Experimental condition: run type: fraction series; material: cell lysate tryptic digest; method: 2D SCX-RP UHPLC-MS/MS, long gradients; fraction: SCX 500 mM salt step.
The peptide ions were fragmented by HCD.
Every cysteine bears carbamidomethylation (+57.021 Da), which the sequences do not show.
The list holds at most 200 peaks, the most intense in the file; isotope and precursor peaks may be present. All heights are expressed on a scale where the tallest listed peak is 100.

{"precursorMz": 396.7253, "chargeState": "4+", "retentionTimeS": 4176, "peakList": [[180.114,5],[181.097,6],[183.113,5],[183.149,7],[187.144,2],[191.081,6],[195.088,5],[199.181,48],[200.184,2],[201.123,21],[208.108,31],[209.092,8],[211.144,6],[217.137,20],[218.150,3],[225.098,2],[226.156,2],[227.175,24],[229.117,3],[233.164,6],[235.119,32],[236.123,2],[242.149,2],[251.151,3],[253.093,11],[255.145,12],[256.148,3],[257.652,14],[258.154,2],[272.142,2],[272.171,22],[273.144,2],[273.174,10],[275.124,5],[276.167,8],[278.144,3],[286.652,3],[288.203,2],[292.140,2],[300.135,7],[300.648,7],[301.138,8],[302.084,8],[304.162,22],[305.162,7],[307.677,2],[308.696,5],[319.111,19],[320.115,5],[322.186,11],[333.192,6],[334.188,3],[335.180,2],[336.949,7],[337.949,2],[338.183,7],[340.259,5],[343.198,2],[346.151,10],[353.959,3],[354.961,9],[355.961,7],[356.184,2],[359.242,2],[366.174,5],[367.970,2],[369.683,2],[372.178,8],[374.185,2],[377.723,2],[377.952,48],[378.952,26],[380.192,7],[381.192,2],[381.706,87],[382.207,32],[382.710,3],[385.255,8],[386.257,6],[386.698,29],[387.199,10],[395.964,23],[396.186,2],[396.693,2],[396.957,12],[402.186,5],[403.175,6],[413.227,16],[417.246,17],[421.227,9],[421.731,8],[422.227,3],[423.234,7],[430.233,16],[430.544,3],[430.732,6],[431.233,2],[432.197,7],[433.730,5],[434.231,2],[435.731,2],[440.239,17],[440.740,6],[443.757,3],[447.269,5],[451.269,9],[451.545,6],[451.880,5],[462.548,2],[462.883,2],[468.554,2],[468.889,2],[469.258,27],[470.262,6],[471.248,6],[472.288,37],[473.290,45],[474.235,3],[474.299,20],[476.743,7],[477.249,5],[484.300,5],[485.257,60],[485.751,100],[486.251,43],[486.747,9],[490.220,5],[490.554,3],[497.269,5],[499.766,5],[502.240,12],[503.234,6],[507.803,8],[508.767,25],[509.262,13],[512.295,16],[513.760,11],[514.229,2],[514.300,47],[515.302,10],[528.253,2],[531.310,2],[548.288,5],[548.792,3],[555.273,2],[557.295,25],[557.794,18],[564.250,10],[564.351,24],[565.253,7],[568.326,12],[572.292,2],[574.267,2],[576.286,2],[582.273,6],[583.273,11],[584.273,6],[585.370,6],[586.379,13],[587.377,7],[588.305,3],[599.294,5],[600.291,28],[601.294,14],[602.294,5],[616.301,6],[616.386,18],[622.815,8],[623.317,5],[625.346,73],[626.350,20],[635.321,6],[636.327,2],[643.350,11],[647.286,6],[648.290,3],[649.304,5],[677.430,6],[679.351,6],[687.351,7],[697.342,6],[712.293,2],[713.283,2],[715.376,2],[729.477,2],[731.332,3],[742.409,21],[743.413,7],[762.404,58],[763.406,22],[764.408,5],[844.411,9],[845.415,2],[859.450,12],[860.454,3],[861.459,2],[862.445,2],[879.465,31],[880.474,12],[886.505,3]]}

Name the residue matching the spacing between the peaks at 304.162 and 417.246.
The difference is 113.084, which corresponds to leucine or isoleucine (L/I), residue mass 113.084.

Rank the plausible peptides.
IILMPHHVEPLER
Posterior probability: 0.99

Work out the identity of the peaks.
  304.162 y(2)
  417.246 y(3)
  514.300 y(4)
  257.652 y(4)(2+)
  742.409 y(6)
  879.465 y(7)
  440.239 y(7)(2+)
  508.767 y(8)(2+)
  557.295 y(9)(2+)
  622.815 y(10)(2+)
  679.351 y(11)(2+)
  227.175 b(2)
  340.259 b(3)
  497.269 y(4)-17
  862.445 y(7)-17
  499.766 y(8)-18(2+)
  548.288 y(9)-18(2+)
  199.181 a(2)
  372.178 internal PHH
  471.248 internal PHHV
  503.234 internal HHVE
  600.291 internal PHHVE
  697.342 internal PHHVEP
  200.184 a(2) iso1
  258.154 y(4)(2+) iso1
  305.162 y(2) iso1
  440.740 y(7)(2+) iso1
  515.302 y(4) iso1
  548.792 y(9)-18(2+) iso1
  557.794 y(9)(2+) iso1
  601.294 internal PHHVE iso1
  602.294 internal PHHVE iso2
  623.317 y(10)(2+) iso1
  743.413 y(6) iso1
  880.474 y(7) iso1

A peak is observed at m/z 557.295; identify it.
m/z 557.295, ion y(9)(2+), the last 9 residues (PHHVEPLER), charge 2+.

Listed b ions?
b2 and b3.

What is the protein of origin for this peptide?
Serpin H1 (SERPINH1, P50454), residues 268 to 280.

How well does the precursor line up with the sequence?
Error in ppm: +4.2 (calculated m/z 396.7236).